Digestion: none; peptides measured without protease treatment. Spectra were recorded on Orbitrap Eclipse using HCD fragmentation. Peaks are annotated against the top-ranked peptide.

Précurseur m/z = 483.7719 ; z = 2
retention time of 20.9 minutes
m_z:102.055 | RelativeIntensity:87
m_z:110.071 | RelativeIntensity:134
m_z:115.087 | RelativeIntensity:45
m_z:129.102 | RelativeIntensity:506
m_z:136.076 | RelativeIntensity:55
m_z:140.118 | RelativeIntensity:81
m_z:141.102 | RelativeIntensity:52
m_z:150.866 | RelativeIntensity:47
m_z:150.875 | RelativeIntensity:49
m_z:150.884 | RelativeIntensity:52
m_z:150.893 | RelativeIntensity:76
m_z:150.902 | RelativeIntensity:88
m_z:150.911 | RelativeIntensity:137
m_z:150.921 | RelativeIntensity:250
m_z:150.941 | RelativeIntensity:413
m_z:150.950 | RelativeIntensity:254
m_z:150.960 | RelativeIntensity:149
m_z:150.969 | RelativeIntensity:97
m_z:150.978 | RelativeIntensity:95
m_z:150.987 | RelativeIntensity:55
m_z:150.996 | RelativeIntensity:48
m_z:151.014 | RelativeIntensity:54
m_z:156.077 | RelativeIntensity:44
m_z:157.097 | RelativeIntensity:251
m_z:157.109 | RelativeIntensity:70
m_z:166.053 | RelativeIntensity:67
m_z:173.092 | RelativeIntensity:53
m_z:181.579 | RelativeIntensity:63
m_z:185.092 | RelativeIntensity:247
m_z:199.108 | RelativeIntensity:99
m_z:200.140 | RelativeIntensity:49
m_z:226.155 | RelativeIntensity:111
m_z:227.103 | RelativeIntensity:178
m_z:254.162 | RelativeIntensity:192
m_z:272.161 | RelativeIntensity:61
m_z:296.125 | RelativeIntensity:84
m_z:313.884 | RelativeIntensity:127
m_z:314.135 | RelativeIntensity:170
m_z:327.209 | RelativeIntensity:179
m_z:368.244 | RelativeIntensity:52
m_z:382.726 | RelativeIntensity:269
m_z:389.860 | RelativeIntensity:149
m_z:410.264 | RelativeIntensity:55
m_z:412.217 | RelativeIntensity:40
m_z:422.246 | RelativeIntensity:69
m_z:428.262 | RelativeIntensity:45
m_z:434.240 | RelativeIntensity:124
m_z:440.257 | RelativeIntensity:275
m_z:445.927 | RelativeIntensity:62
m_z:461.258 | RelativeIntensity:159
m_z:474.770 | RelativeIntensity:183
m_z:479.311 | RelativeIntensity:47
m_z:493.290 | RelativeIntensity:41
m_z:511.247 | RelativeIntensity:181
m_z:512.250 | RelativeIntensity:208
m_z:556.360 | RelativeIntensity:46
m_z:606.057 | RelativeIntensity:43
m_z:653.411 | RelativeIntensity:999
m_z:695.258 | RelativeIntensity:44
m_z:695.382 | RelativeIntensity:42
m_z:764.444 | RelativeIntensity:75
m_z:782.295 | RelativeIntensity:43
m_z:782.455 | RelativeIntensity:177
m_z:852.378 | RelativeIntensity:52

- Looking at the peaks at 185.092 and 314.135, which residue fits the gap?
  gap=129.043; residue=glutamate (E); residue mass=129.043

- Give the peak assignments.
  - Imm-E, 102.055
- a2, 157.097
- b2, 185.092
- y3, 272.161
- b3-H2O, 296.125
- b3, 314.135
- y6²⁺, 327.209
- y7-H2O²⁺, 382.726
- y4, 428.262
- y8²⁺, 440.257
- parent-H2O²⁺, 474.770
- internal PKRP, 479.311
- y5, 556.360
- y6, 653.411
- b6, 695.382
- y7-H2O, 764.444
- y7, 782.455

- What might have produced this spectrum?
  SPEPKRPGV
Assignment confidence: 0.99

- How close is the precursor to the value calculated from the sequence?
  The m/z calculates to 483.7720, so the error is -0.2 ppm.